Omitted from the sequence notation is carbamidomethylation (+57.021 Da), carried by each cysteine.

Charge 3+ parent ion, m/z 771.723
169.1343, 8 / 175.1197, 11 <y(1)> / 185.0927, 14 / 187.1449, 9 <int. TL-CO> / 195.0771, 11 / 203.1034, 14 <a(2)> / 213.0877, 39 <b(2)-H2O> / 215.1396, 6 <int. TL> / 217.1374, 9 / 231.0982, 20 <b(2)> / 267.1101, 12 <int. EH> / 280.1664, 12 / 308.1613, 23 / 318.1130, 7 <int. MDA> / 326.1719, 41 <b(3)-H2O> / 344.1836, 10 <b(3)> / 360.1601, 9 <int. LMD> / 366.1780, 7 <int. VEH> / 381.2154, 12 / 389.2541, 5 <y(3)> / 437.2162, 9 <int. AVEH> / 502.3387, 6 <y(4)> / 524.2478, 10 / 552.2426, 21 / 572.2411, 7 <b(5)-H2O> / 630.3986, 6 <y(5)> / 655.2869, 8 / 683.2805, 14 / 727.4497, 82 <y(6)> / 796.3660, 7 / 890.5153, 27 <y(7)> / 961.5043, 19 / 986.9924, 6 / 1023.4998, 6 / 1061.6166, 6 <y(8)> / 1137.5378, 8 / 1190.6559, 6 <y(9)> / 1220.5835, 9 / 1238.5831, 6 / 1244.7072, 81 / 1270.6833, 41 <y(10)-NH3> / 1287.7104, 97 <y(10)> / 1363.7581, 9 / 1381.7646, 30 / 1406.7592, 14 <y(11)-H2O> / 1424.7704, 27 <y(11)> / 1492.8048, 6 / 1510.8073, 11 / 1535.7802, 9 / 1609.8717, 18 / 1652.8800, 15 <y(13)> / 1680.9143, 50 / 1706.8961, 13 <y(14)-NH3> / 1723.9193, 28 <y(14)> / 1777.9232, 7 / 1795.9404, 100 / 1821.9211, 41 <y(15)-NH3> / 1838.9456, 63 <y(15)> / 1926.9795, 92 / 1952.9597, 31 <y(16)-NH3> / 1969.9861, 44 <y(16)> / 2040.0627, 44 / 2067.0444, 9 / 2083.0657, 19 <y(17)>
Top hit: ETLMDAVEHPEK(carb)YPQLTIR
P(correct): 0.90
Elemental formula: C101H161N27O33S; Monoisotopic mass: 2312.1471 Da; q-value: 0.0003; Protein: Autonomous glycyl radical cofactor (grcA, A0A7H8UED2); Protein positions: 81-99; Organism: Enterobacter cloacae; Observed mass: 2312.147 Da

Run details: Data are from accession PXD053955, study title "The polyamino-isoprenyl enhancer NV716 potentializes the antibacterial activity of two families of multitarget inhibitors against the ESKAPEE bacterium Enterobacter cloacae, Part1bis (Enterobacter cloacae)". The material is from Enterobacter cloacae. Recorded for this sample: strain: ATCC 23355; material: cell lysate; extract: streptavidin enrichment of click-labelled proteins. Proteins were cut into peptides with trypsin. MS instrument: Q Exactive Plus. Where isotope peaks gave a fragment's charge, it was converted to its singly charged m/z.